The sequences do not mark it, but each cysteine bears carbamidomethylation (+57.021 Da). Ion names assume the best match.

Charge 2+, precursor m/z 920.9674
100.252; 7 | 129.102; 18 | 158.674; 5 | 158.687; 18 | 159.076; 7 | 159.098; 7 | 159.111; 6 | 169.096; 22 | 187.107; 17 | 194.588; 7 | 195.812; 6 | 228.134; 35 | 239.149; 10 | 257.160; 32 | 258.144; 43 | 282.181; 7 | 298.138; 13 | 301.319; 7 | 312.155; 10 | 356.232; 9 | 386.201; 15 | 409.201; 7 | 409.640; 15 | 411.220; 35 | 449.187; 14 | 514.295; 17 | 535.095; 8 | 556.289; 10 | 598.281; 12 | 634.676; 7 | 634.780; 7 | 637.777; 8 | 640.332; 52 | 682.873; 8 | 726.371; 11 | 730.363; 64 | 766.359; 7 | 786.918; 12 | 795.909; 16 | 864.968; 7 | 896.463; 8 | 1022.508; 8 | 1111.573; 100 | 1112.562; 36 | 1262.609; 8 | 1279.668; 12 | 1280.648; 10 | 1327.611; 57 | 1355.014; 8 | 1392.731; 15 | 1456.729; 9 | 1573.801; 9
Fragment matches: [(449.187, "y4"), (730.363, "y7"), (159.076, "b2"), (258.144, "b3"), (386.201, "b4"), (514.295, "b5"), (1111.573, "b12"), (556.289, "b12²⁺"), (1279.668, "b14"), (640.332, "b14²⁺"), (1392.731, "b15"), (1022.508, "b11-H2O"), (795.909, "b17-H2O²⁺"), (159.111, "int(SV-CO)"), (169.096, "int(AP)"), (187.107, "int(SV)"), (228.134, "int(VQ)"), (257.160, "int(QK)"), (282.181, "int(PAI)"), (411.220, "int(PAIE)")]
Interpretation: SAVQKPPSTGSAPAIESVD, probability 0.90
Matched intensity: 59% | Bonds covered: 7 of 18 | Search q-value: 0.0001 | Protein match: Gamma-taxilin (TXLNG, Q9NUQ3) | Location: 510-528 | Order not fixed by the main ion series: S1-A2, P6-A12, P13-A14, E16-D19

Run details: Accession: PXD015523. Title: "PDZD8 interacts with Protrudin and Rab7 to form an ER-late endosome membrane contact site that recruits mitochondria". The material is from Homo sapiens. DSP-crosslinked HCT116 lysates; antibody pull-down on protein G magnetic beads, on-column trypsin digestion, C18 StageTips; 50 cm PepMap column, 140 min gradient, Q Exactive Plus, data-dependent top-10 HCD; MaxQuant/Andromeda peak lists. Sample details: strain: HCT116; material: cells; treatment: DSP crosslinking; extract: immunoprecipitation, on-bead tryptic digest. Protein cleavage by trypsin. Tandem mass spectra were obtained on Q Exactive Plus. Peaks come from MaxQuant's processed lists, in which most multiply charged fragments are given as 1+.